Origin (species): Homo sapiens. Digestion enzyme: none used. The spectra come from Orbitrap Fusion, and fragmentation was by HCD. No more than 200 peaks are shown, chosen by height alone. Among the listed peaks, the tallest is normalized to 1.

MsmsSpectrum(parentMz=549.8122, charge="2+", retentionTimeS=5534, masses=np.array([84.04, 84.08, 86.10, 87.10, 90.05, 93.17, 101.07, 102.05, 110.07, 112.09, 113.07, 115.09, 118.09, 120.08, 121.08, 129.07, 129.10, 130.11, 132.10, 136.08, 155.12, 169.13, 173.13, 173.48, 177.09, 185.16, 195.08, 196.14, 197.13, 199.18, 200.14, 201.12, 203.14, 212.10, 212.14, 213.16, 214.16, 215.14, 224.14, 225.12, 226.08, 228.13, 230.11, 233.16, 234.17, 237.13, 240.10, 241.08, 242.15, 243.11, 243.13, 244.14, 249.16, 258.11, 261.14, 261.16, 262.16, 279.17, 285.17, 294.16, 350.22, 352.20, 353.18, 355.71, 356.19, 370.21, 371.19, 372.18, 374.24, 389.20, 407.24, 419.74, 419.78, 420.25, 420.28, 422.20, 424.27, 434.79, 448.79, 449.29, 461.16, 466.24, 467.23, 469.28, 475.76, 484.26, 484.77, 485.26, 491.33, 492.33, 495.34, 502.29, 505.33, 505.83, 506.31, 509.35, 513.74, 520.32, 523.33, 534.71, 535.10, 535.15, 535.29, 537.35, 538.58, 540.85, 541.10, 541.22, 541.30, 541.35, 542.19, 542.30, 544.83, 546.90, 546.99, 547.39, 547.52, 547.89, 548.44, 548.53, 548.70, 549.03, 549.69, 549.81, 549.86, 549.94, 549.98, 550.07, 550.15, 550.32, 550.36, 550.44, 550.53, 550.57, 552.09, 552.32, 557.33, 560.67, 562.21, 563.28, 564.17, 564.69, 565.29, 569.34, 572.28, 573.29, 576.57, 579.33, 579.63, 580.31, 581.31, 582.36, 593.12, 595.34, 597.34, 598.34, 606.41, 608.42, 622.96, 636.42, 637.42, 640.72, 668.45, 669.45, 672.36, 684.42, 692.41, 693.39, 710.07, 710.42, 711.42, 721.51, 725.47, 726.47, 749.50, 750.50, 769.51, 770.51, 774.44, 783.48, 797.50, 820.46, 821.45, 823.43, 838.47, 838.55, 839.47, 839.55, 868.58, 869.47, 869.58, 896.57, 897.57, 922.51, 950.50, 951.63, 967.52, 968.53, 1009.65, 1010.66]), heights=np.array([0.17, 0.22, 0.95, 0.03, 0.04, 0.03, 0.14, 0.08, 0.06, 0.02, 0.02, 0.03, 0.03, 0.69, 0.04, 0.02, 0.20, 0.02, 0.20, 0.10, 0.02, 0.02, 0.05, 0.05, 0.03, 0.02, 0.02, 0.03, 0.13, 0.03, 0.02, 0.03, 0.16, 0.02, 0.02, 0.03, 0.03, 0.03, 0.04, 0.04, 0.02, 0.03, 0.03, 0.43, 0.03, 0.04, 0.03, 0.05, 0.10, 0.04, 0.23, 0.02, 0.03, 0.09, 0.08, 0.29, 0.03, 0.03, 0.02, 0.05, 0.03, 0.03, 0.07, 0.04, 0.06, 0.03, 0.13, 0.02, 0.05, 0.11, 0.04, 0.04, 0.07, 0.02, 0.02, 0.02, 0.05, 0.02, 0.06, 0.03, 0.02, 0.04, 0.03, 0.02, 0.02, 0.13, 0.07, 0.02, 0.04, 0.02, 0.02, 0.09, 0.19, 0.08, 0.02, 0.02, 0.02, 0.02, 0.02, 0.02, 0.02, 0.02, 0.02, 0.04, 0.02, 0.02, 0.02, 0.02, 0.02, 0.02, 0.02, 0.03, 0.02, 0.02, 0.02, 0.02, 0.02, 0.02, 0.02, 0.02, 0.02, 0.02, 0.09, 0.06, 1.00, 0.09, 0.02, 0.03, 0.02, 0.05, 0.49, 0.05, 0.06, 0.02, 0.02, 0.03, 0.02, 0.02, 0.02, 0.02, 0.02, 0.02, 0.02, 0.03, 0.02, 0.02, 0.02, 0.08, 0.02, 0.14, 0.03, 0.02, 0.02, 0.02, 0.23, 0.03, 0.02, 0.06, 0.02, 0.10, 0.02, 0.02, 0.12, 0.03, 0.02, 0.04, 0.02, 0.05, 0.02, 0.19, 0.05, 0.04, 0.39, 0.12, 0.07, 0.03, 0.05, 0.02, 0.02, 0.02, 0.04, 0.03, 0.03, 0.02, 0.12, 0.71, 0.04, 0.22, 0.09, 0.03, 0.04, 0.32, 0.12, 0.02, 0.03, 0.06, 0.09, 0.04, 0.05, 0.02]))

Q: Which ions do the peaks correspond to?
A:
84.04,imm E-H2O
86.10,imm L/I
87.10,imm L/I iso1
101.07,a1
102.05,imm E
132.10,y1
214.16,a2
224.14,b2-H2O
225.12,b2-NH3
242.15,b2
243.13,y2-H2O
244.14,y2-H2O iso1
261.14,y2
352.20,b3-H2O
353.18,b3-NH3
356.19,int. LQN
370.21,b3
371.19,y3-H2O
372.18,y3-NH3
389.20,y3
466.24,b4-H2O
467.23,b4-NH3
469.28,int. LQNI
485.26,y4-NH3
502.29,y4
541.30,prec-NH3(2+)
549.81,prec(2+)
569.34,a5
579.33,b5-H2O
580.31,b5-NH3
581.31,b5-NH3 iso1
597.34,b5
598.34,b5 iso1
692.41,b6-H2O
693.39,b6-NH3
710.42,b6
711.42,b6 iso1
820.46,b7-H2O
821.45,b7-NH3
838.47,b7
839.47,b7 iso1
950.50,b8-NH3
967.52,b8
968.53,b8 iso1

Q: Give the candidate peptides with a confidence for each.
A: QLQNIIQEL
Certainty: high
Alternative assignments: none close
Apparently also in the isolation window: FLLGPRLVLA (2+), giving y1 90.05, y2 203.14, b2 261.16, b3 374.24, y6 668.45, b6 684.42, y7 725.47, b7 797.50, y8 838.55, b8 896.57, y9 951.63, b9 1009.65